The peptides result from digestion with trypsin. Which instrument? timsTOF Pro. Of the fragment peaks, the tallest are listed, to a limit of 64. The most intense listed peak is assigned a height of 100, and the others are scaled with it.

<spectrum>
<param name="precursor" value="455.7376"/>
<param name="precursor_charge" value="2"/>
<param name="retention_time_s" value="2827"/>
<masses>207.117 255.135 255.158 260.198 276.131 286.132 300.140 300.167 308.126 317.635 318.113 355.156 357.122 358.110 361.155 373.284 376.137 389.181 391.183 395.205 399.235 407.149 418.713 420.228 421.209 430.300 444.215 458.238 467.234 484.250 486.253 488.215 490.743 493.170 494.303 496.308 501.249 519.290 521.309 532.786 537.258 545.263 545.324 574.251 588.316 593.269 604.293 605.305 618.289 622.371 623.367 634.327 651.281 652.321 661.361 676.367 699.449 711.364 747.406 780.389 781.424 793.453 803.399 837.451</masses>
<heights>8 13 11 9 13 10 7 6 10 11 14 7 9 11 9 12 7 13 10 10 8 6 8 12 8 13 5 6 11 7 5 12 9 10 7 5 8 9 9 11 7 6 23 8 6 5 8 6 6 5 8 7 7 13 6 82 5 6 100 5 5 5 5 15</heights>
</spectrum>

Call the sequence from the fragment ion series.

The precursor appears at m/z 455.7376 with charge 2+; its neutral mass is 909.461 Da.

y-ion series, C-terminus onward, starting at 19.018 (water plus a proton):
y2 260.198: +241.180 = perhaps K + L/I (order unknown)
y3 373.284: +113.086 = L/I
y4 430.300: +57.016 = G
y5 545.324: +115.024 = D
y6 676.367: +131.043 = M
y7 747.406: +71.039 = A
The last y ion falls 163.06 short of MH+, which corresponds to Y

Partial sequence: YAMDGL[241.180 Da]. Mass does not tell L from I, so L stands for either.

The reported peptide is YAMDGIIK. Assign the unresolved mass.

241.180 = IK (calculated 241.179)
The peptide's calculated mass is 909.463 Da.

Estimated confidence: 0.99
Labelled peaks:
ion	m/z
y7	747.406
y6	676.367
y5	545.324
internal AMD	318.113
y4	430.300
y3	373.284
y2	260.198
b6	651.281